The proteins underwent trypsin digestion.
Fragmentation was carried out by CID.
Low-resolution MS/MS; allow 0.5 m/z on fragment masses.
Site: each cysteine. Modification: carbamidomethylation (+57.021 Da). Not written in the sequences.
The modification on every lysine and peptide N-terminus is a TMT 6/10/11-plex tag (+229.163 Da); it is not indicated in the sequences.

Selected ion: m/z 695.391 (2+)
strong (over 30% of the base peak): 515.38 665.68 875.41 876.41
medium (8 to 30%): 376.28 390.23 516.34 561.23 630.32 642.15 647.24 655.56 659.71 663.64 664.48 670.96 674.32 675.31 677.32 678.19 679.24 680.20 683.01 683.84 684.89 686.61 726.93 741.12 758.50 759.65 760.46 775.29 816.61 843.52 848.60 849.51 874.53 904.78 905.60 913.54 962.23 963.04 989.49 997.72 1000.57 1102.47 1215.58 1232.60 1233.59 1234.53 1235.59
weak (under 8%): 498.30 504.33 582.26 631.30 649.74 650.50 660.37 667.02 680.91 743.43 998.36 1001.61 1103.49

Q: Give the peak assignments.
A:
390.23 b1
498.30 y4-NH3
515.38 y4
630.32 y5
647.24 b4
686.61 parent-H2O++
743.43 y6
760.46 b5
875.41 b6
876.41 b6 13C
913.54 y8
989.49 b7
1000.57 y9
1001.61 y9 13C
1102.47 b8
1103.49 b8 13C
1215.58 b9

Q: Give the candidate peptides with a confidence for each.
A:
#1 CSGLIDNLIR, almost certain

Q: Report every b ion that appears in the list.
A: b1, b4, b5, b6, b7, b8 and b9.

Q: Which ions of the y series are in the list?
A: y4, y5, y6, y8 and y9.

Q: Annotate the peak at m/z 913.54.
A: The peak at m/z 913.54 comes from y8, that is, the last 8 residues (GLIDNLIR), charge 1+.